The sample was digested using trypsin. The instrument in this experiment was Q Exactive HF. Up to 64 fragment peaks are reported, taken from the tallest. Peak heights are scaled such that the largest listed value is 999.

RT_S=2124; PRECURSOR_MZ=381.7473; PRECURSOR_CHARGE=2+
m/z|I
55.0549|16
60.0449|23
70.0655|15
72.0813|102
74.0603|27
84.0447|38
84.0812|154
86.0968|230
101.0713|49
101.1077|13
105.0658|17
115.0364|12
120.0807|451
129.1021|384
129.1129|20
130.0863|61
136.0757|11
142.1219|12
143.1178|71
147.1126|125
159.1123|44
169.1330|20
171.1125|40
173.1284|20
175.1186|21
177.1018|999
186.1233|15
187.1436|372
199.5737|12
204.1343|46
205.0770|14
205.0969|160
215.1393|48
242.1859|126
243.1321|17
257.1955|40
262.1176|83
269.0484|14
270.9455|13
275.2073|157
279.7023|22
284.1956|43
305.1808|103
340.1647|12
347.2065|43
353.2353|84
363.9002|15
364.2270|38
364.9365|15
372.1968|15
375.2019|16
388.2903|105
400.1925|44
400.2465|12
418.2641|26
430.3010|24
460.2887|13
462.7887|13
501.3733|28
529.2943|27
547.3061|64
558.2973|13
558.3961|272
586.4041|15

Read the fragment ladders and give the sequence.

The precursor at m/z 381.7473 with charge 2+ has a neutral mass of 761.480 Da.

In the y series, reading runs from the C-terminus and begins at water plus a proton (19.018):
y1 147.1126: +128.0948 = K
y2 275.2073: +128.0947 = K
y3 388.2903: +113.0830 = L/I
y4 501.3733: +113.0830 = L/I
y5 558.3961: +57.0228 = G
The gap from the last y ion to the whole peptide (MH+) is 204.09, which corresponds to perhaps F + G (order unknown)

Series: b; read from: N-terminus; start: a proton (1.007):
b2 205.0969: +204.0896 = perhaps F + G (order unknown)
b3 262.1176: +57.0207 = G
b4 375.2019: +113.0843 = L/I
The whole peptide (MH+ - H2O) lies 369.27 above the last b ion, matching unidentified residues

That gives [204.0896]GLLKK; these steps do not settle the rest. Read L as L or I.

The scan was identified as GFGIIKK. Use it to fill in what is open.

204.0896: GF, 204.090 by calculation
The peptide's calculated mass is 761.480 Da.

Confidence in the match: 99%
Identified fragments:
84.0812 K-NH3 immonium
86.0968 L/I immonium
101.1077 K immonium
120.0807 F immonium
129.1021 y1-H2O
130.0863 y1-NH3
143.1178 GI-CO internal
147.1126 y1
171.1125 GI internal
177.1018 a2
205.0969 b2
242.1859 IK internal
257.1955 y2-H2O
262.1176 b3
275.2073 y2
279.7023 y5(2+)
284.1956 GII internal
347.2065 a4
353.2353 y6(2+)
375.2019 b4
388.2903 y3
501.3733 y4
558.3961 y5